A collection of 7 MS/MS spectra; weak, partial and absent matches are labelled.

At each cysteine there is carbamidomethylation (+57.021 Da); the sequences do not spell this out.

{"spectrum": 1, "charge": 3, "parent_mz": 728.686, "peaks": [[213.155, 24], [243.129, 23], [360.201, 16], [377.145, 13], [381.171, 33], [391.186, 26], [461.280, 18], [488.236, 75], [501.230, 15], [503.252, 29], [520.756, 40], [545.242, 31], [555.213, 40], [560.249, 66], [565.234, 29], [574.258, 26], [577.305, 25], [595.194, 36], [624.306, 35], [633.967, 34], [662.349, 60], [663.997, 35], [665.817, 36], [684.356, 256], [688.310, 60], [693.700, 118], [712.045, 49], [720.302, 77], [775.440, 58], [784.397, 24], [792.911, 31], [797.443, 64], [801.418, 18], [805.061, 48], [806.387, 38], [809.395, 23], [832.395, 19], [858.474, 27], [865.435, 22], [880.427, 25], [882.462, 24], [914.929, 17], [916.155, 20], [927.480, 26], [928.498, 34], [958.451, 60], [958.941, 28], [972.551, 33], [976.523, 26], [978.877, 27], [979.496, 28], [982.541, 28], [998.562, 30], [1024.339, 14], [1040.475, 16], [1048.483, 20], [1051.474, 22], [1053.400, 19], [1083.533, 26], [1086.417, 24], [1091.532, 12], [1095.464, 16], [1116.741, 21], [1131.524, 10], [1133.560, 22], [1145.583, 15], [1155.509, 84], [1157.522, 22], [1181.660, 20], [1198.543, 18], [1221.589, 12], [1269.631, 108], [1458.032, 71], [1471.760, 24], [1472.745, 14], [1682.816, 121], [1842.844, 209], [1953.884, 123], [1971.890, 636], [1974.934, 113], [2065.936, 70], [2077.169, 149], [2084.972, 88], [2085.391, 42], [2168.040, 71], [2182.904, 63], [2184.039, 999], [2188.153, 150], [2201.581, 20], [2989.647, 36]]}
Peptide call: VIECDVVK(+86.04)DYAFVHM(+15.99)EK [high]
Calculated monoisotopic mass: 2183.0279 Da
Precursor neutral mass: 2183.036 Da
Order taken from the database: V6-K8, D9-A11, F12-V13, H14-K17
Peaks accounted for: 2184.039 precursor, 1971.890 y15, 1842.844 y14, 1953.884 y15-H2O, 1682.816 y13, 2084.972 y16, 1155.509 y9, 560.249 y4, 806.387 y6, 784.397 y12++

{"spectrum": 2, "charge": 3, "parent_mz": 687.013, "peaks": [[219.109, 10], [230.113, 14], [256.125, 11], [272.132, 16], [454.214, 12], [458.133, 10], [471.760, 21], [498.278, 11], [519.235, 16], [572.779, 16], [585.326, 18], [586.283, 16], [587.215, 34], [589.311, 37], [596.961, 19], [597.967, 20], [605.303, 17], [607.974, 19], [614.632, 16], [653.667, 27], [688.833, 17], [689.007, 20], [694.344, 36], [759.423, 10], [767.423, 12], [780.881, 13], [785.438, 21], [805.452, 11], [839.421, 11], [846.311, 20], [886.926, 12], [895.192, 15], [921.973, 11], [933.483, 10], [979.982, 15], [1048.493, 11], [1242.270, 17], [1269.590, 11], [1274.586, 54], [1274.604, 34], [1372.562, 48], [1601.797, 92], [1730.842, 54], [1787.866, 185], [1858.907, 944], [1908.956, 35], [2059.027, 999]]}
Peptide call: TVAGEK(+86.04)LPECEAVCGKPK [high]
Calculated monoisotopic mass: 2058.0126 Da
Precursor neutral mass: 2058.017 Da
Cleavage: one end was not made by the enzyme
Order taken from the database: T1-V2, P8-E9, A12-V13, C14-K18
Peaks accounted for: 2059.027 precursor, 1858.907 y16, 1787.866 y15, 1601.797 y13, 1274.586 y11, 1730.842 y14, 589.311 y5, 694.344 y12++, 587.215 int PECEA, 785.438 b7, 586.283 b10++, 767.423 b7-H2O, 1048.493 y9, 759.423 y7

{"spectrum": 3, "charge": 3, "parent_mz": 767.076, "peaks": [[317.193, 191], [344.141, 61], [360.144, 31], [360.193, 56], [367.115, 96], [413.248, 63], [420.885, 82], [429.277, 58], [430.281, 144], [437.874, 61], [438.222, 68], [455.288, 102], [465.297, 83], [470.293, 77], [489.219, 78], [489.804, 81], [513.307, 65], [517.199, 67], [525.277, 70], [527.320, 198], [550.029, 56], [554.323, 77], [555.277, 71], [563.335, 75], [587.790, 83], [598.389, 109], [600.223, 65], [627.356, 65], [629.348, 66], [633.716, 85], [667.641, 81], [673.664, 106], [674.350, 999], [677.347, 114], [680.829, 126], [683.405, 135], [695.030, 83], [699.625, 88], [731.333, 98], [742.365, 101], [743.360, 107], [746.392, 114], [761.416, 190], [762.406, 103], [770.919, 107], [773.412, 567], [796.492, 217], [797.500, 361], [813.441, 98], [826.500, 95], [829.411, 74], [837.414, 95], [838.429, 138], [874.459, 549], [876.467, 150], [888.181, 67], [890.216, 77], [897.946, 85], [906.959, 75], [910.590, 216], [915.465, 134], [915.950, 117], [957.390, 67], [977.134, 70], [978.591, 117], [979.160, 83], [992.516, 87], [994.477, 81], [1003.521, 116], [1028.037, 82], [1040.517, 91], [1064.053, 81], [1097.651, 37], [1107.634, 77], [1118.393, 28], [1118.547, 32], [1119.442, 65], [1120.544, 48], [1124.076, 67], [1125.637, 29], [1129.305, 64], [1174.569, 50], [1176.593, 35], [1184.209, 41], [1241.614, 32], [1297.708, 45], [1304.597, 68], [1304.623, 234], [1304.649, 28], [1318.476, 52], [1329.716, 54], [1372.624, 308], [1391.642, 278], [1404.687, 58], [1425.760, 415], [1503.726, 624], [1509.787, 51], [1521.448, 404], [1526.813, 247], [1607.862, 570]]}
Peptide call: AIAK(+86.04)GVGIISEGNETVEDIAAR [moderate]
Precursor neutral mass: 2298.206 Da
Peaks accounted for: 674.350 y6, 1503.726 y14, 1607.862 b16-H2O, 773.412 y7, 874.459 y8, 1425.760 b14, 1372.624 y13-H2O, 1526.813 b15, 796.492 b8, 527.320 b5, 317.193 y3, 430.281 y4, 683.405 b7, 915.465 y18++, 978.591 b10-H2O, 1003.521 y9, 743.360 y14-H2O++, 455.288 b9++, 813.441 b16++, 837.414 y16++, 587.790 y11++, 489.804 b10-H2O++, 470.293 b4, 1107.634 b11-H2O, 554.323 b11-H2O++, 563.335 b11++, 906.959 y18-NH3++, 413.248 y4-NH3, 1509.787 b15-NH3, 1174.569 y11, 1097.651 a11, 1125.637 b11

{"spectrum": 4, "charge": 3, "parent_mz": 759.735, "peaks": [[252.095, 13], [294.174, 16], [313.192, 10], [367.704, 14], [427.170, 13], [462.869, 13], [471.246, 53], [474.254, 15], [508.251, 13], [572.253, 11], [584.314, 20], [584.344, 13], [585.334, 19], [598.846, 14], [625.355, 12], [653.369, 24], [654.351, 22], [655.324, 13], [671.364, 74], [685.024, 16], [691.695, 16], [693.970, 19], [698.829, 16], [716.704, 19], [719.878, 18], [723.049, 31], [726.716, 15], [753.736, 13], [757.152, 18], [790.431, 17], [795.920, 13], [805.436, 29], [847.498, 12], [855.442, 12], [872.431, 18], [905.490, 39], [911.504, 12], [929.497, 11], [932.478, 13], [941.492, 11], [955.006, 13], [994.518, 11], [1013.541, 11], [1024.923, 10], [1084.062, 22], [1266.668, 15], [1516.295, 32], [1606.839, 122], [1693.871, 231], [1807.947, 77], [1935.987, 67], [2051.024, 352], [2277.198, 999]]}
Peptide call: LLDELSPATAPHK(+86.04)YYIGFR [very low]
Precursor neutral mass: 2276.183 Da
Peaks accounted for: 2277.198 precursor, 2051.024 y17, 1693.871 y14, 1606.839 y13, 671.364 b6, 1935.987 y16, 471.246 b4, 654.351 int K(+86.04)YYI, 719.878 y11++, 1266.668 y9, 753.736 precursor-H2O+++, 941.492 b16-NH3++

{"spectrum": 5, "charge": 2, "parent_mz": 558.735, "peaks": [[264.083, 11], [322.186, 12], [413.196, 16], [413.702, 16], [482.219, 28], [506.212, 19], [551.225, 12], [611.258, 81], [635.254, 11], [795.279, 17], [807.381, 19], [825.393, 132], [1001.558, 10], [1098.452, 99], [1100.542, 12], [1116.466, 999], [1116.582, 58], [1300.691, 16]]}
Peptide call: CMK(+86.04)ECFR [high]
Calculated monoisotopic mass: 1115.4562 Da
Precursor neutral mass: 1115.455 Da
Cleavage: one end was not made by the enzyme
Order taken from the database: C1-M2, F6-R7
Peaks accounted for: 1116.466 precursor, 825.393 y5, 611.258 y4, 482.219 y3, 807.381 y5-H2O, 506.212 b3, 795.279 b5, 413.702 y5++ M+1, 413.196 y5++, 322.186 y2, 635.254 b4, 264.083 a2

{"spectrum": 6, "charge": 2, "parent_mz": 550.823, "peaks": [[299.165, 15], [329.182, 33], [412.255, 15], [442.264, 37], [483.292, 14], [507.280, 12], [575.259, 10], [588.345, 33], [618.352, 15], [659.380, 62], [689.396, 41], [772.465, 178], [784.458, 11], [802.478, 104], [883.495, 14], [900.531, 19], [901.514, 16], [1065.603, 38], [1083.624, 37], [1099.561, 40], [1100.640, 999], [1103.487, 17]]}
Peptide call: LSQLENLRK [moderate]
Precursor neutral mass: 1099.631 Da
Peaks accounted for: 1100.640 precursor, 772.465 y6, 659.380 y5, 442.264 b4, 329.182 b3, 900.531 y7, 883.495 y7-NH3

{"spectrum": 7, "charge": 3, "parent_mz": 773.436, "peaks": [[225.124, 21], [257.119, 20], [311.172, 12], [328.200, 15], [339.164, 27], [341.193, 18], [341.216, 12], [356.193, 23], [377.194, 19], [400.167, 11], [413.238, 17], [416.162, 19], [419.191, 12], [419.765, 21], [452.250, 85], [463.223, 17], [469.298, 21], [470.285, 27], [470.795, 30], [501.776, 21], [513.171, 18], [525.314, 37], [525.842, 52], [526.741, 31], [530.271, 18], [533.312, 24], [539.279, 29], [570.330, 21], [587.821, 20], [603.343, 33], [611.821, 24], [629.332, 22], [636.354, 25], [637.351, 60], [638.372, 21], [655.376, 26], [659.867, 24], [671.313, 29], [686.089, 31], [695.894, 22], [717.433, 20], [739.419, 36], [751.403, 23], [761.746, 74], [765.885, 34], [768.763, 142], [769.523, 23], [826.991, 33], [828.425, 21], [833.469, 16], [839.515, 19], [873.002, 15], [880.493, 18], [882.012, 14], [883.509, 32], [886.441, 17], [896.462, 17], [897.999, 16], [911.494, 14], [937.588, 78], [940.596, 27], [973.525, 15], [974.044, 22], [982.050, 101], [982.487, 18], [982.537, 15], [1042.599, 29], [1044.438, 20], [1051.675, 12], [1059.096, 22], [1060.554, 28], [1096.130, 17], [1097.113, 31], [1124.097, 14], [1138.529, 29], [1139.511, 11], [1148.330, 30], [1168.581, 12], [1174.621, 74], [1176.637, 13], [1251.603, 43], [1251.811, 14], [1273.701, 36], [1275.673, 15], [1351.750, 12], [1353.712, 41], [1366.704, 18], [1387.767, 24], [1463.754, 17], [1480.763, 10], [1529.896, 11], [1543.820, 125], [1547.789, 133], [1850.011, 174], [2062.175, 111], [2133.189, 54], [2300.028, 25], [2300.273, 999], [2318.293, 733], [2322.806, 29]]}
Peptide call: QGAVISPHYDSLLVK(+86.04)VIAHGK [high]
Calculated monoisotopic mass: 2317.2794 Da
Precursor neutral mass: 2317.286 Da
Cleavage: one end was not made by the enzyme
Order taken from the database: Q1-G2, H8-L12, K15-V16, I17-A18, H19-K21
Peaks accounted for: 2318.293 precursor, 1850.011 y16, 2062.175 y18, 982.050 y17++, 452.250 b5-NH3, 937.588 y8, 2133.189 y19, 525.842 y9++, 1251.603 b12-NH3, 525.314 y5, 539.279 b6-NH3, 1138.529 b11-NH3, 339.164 b4-NH3, 356.193 b4, 419.765 y7++, 469.298 y8++, 341.193 y3, 1463.754 b14-NH3, 833.469 y14++, 873.002 y15-H2O++, 973.525 y17-NH3++, 328.200 a4, 882.012 y15++, 341.216 int GAVI, 1480.763 b14

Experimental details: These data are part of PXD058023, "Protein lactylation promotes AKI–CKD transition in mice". The biological material was derived from Mus musculus. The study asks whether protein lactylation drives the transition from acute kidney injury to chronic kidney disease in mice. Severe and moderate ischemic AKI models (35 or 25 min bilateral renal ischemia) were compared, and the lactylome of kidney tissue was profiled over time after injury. Proteins were digested with trypsin. Spectra from timsTOF Pro. These are deconvoluted peaks, so an ion of higher charge, the precursor included, can appear at its 1+ m/z.